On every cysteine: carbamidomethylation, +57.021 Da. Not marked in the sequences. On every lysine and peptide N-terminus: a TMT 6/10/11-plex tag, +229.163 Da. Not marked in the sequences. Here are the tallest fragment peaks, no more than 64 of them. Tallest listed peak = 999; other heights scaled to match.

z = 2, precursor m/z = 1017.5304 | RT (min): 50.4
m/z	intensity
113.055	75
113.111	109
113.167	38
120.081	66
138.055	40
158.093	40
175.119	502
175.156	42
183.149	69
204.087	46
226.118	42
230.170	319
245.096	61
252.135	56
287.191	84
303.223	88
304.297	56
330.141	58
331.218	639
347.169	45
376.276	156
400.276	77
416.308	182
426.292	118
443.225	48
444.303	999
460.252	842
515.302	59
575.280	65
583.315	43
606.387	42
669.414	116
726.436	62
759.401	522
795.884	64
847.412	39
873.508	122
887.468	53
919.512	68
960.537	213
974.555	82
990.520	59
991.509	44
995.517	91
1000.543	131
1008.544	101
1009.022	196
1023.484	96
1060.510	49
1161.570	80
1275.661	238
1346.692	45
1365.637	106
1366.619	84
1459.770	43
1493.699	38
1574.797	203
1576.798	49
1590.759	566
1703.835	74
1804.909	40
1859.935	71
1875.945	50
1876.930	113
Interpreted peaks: 175.119 y1 +R, 347.169 y3 +GD, 460.252 y4 +L, 575.280 y5 +D, 759.401 y7 +AL, 1060.510 y9 +WD, 1161.570 y10 +T, 1365.637 y12 +GF, 1493.699 y13 +Q, 1590.759 y14 +P, 795.884 y14²⁺, 1703.835 y15 +L, 331.218 b1 +T, 444.303 b2 +L, 669.414 b4 +PQ, 726.436 b5 +G, 873.508 b6 +F, 974.555 b7 +T, 1275.661 b9 +WD, 1346.692 b10 +A, 1459.770 b11 +L, 1574.797 b12 +D, 1859.935 b15 +LGD, 158.093 y1-NH3, 330.141 y3-NH3, 443.225 y4-NH3, 426.292 b2-H2O, 303.223 a1, 416.308 a2, 1009.022 prec-NH3²⁺, 226.118 PQ internal, 120.081 imm. F, 230.170 cleaved tag
Peptide matches:
#1 TLPQGFTWDALDLGDR	99%
Mods: only the fixed ones
Calculated monoisotopic mass: 2033.0421 Da
Precursor mass error: +2.0 ppm
Cleavages seen: 13 of 15
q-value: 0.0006
Protein: Glycylpeptide N-tetradecanoyltransferase 1 (Nmt1, Q8K1Q0)
Protein positions: 151-166
Taxon: Rattus norvegicus
Measured neutral mass: 2033.046 Da
Order not fixed by the main ion series: W8-D9, G14-D15

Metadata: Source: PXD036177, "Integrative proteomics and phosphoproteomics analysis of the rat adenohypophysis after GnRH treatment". Taxon: Rattus norvegicus. Digest: trypsin. Spectra were acquired by HCD fragmentation; the instrument was Q Exactive HF.